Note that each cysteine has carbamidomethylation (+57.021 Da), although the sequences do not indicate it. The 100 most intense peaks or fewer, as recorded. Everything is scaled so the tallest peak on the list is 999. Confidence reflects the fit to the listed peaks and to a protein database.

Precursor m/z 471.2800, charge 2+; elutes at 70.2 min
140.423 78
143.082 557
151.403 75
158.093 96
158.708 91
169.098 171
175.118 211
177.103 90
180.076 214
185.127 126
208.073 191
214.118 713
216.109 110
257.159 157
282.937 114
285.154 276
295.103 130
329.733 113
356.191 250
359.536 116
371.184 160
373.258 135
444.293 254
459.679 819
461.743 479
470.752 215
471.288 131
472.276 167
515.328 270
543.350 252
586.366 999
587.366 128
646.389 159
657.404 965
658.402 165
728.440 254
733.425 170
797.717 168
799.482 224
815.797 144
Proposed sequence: AAAAAAAAVVR
Confidence: very strong
Modifications: none
Elemental formula: C40H72N14O12
Calculated mass: 940.5454 Da
Error: +0.0 ppm
Share of listed intensity explained: 56%
Bond coverage: 8 of 10
Protein: RNA-binding protein Musashi homolog 1 (MSI1, O43347)
Residues: 274-284
Organism: Homo sapiens
What each peak is: y(1) 175.12 | y(3) 373.26 | y(4) 444.29 | y(5) 515.33 | y(6) 586.37 | y(7) 657.40 | y(8) 728.44 | y(9) 799.48 | b(2) 143.08 | b(3) 214.12 | b(4) 285.15 | b(5) 356.19 | y(1)-NH3 158.09 | y(2)-NH3 257.16 | y(6) isotope 587.37 | y(7) isotope 658.40

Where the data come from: In terms of species, the sample is from Homo sapiens. Sample details: strain: U2OS; material: whole cell lysate; method: SILAC (light vs heavy arginine), Q Exactive Top10 DDA. Ion dissociation was performed by HCD.